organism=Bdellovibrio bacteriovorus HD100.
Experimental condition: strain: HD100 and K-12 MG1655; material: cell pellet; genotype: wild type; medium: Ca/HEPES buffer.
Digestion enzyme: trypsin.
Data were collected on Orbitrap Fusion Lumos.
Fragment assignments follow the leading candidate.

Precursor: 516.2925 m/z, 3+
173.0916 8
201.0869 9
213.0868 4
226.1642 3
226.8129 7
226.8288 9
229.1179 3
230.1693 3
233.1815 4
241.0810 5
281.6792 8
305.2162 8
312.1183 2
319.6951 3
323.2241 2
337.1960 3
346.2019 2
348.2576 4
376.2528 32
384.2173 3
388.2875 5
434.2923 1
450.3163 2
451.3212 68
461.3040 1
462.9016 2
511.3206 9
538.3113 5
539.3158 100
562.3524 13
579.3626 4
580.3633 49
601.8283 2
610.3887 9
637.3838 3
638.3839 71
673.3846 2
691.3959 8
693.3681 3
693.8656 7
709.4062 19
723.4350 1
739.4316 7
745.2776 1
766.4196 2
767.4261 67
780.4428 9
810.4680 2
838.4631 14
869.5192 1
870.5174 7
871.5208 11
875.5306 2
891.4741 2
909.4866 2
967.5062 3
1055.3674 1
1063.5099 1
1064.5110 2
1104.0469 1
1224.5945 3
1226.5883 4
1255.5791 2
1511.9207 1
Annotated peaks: 451.32 y1, 226.16 y1 2+, 580.36 y2, 709.41 y3, 780.44 y4, 909.49 y5, 376.25 b1, 539.32 b2, 638.38 b3, 767.43 b4, 838.46 b5, 967.51 b6, 434.29 y1-NH3, 562.35 y2-H2O, 281.68 y2-H2O 2+, 691.40 y3-H2O, 346.20 y3-H2O 2+, 891.47 y5-H2O, 348.26 a1, 511.32 a2, 610.39 a3, 739.43 a4, 810.47 a5, 173.09 int(EA-CO), 201.09 int(EA), 229.12 int(VE), 305.22 whole tag
Match: [TMTpro]-AYVEAEEK[TMTpro]
Confidence: almost certain, 99%
Modifications: a TMTpro tag on the N-terminus and a TMTpro tag on K8 | Elemental formula: C57[13C]14H113N11[15N]4O22 | Monoisotopic mass: 1545.8536 Da | Precursor mass error: +1.4 ppm | Matched intensity: 81% | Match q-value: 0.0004 | Protein's organism: Bdellovibrio bacteriovorus | Measured neutral mass: 1545.856 Da | Residues the ladder does not order: none